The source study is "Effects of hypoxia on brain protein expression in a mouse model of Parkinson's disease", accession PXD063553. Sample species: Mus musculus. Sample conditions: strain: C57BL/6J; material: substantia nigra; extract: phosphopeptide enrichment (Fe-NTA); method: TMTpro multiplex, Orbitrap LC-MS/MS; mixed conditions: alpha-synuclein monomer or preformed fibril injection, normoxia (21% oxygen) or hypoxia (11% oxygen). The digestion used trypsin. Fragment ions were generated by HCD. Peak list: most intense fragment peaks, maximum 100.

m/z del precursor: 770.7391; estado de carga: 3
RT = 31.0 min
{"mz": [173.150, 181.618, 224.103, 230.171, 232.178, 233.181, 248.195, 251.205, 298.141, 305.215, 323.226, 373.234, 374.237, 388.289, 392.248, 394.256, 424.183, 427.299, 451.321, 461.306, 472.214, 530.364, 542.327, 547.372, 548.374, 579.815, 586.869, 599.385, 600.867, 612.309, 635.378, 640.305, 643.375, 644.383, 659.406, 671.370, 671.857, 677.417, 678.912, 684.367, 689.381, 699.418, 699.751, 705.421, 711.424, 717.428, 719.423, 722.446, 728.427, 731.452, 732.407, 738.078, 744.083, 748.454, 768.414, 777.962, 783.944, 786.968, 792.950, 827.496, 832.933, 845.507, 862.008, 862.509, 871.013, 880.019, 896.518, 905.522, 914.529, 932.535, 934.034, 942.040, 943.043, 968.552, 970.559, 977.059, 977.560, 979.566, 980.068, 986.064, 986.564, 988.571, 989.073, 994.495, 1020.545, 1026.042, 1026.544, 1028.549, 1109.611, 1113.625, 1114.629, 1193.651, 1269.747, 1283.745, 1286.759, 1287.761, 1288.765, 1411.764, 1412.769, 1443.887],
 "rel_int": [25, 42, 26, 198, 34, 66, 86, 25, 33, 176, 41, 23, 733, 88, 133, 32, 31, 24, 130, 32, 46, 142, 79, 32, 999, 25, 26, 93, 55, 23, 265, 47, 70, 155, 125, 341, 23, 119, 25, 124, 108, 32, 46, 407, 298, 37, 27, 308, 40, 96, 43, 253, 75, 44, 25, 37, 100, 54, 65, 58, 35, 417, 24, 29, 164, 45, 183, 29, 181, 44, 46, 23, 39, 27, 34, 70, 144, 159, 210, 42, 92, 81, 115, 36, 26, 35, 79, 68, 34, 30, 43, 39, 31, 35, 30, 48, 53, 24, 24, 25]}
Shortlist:
1. (+304.21)-S(+79.97)PAEPK(+304.21)S(+79.97)PAEPK(+304.21) (99%)
Elemental formula: C78[13C]21H165N17[15N]6O34P2
Intensity explained: 41%
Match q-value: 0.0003
Source protein: Neurofilament heavy polypeptide (Nefh, P19246)
Location: 559-570
Species: Mus musculus
Neutral mass: 2309.195 Da
Order not shown by the fragments: P2-A3, E4-S7
Identified fragments:
- 298.141: internal PAE
- 305.215: intact tag
- 451.321: y1
- 472.214: b1
- 530.364: y2-H2O
- 542.327: b3-H3PO4
- 548.374: y2
- 600.867: b6-H3PO4²⁺
- 612.309: a3
- 640.305: b3
- 659.406: y3-H2O
- 671.370: b4-H3PO4
- 677.417: y3
- 684.367: b7-H3PO4²⁺
- 722.446: y8-H3PO4²⁺
- 738.078: precursor-H3PO4³⁺
- 748.454: y4
- 786.968: y9-H3PO4²⁺
- 827.496: y5-H2O
- 832.933: b10-H3PO4²⁺
- 845.507: y5
- 871.013: y11-H3PO4²⁺
- 914.529: y6-H3PO4
- 994.495: y6-H2O
- 1443.887: y8-H3PO4